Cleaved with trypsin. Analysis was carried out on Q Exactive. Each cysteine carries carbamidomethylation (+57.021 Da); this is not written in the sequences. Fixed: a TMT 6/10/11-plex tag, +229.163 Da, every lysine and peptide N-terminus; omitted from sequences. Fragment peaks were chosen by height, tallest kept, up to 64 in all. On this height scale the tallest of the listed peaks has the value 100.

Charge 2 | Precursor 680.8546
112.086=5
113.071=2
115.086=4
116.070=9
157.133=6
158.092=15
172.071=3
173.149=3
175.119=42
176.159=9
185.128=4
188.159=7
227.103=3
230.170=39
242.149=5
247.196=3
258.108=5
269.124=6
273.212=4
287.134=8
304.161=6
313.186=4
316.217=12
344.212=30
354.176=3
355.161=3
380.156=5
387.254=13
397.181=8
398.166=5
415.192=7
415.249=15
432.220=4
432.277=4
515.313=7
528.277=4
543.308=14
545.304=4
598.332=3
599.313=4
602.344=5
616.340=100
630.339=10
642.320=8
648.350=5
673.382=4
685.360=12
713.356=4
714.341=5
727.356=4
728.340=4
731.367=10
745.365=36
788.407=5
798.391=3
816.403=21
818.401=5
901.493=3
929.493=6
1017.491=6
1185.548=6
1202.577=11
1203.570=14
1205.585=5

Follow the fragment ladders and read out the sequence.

In neutral form, the 2+ precursor at m/z 680.8546 has a mass of 1359.695 Da.

y series read C-terminus first; origin at water plus a proton (19.018):
y1 175.119: +156.101 = R
y2 304.161: +129.042 = E
y3 432.220: +128.059 = Q
y4 545.304: +113.084 = L/I
y5 616.340: +71.036 = A
y6 731.367: +115.027 = tentatively D
y7 818.401: +87.034 = S
y9 1017.491: +199.090 = a gap consistent with A + Q
From the final y ion to the full peptide (MH+): 343.21 = N with the terminal +229.16

The b ladder begins at 1.007 (a proton) and is read from the N-terminus:
b1 344.212: +343.205 = N with the terminal +229.16
b2 415.249: +71.037 = A
b3 543.308: +128.059 = Q
b4 630.339: +87.031 = S
b5 745.365: +115.026 = tentatively D
b6 816.403: +71.038 = A
b7 929.493: +113.090 = L/I
Whole peptide (MH+, less water) minus the last b ion: 413.20 = residues not identified by this step

The steps fix NAQS[115.026 Da]ALQER, where a mass stands for residues that they leave open. Read L as L or I.

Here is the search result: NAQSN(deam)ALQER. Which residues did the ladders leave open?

N(deam) accounts for the 115.026 gap (calc. 115.027).
Its calculated mass is 1359.695 Da, and the precursor gives 1359.695.

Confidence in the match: 0.99
Labelled peaks:
616.340 → y5+
175.119 → y1+
230.170 → tag ion
745.365 → b5+
344.212 → b1+
816.403 → b6+
415.249 → b2+
158.092 → y1-NH3+
543.308 → b3+
387.254 → a2+
316.217 → a1+
630.339 → b4+
731.367 → y6+
287.134 → y2-NH3+
515.313 → a3+
415.192 → y3-NH3+
929.493 → b7+
1017.491 → y9+
157.133 → AL-CO internal
304.161 → y2+
818.401 → y7+
258.108 → QE internal
788.407 → a6+
112.086 → imm(R-NH3)
242.149 → LQ internal
714.341 → y6-NH3+
602.344 → a4+
728.340 → b5-NH3+
727.356 → b5-H2O+
432.220 → y3+
545.304 → y4+
599.313 → y5-NH3+
713.356 → y6-H2O+
185.128 → AL internal
313.186 → ALQ internal
528.277 → y4-NH3+
901.493 → a7+
798.391 → b6-H2O+
598.332 → y5-H2O+